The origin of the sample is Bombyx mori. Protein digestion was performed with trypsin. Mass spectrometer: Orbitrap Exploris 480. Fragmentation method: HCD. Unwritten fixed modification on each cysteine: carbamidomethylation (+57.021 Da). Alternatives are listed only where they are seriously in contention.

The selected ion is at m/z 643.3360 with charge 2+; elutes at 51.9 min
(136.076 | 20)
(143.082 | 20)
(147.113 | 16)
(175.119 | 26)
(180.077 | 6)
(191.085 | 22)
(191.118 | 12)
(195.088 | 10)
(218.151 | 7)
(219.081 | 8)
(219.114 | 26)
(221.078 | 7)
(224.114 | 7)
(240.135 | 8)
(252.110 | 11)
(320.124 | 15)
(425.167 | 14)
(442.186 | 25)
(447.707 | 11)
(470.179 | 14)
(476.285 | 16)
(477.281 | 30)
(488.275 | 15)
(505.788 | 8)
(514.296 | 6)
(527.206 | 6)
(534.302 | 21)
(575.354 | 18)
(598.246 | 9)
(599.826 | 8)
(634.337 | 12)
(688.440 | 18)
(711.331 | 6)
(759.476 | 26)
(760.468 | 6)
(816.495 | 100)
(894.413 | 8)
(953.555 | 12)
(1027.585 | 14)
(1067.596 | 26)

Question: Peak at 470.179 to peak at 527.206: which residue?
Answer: Observed difference: 57.027. Matching residue: glycine (G). Residue mass: 57.021.

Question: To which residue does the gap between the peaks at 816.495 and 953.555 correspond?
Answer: The residue matching the gap of 137.060 is histidine (H), residue mass 137.059.

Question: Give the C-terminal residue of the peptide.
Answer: Arginine, symbol R.

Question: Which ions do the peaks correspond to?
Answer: 175.12 (y1), 476.29 (y4), 575.35 (y5), 688.44 (y6), 759.48 (y7), 816.50 (y8), 953.56 (y9), 477.28 (y9++), 505.79 (y10++), 1067.60 (y11), 534.30 (y11++), 599.83 (y12++), 219.08 (b2), 470.18 (b5), 527.21 (b6), 598.25 (b7), 711.33 (b8), 191.09 (a2), 442.19 (a5), 634.34 (p-H2O++), 195.09 (int. GH), 252.11 (int. GGH)

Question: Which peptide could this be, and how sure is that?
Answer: SMGGHGALVSTLR, 99%

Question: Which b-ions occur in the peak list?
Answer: b2, b5, b6, b7 and b8.

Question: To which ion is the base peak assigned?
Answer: m/z 816.495 is labelled y8, which refers to the last 8 residues (GALVSTLR), charge 1+.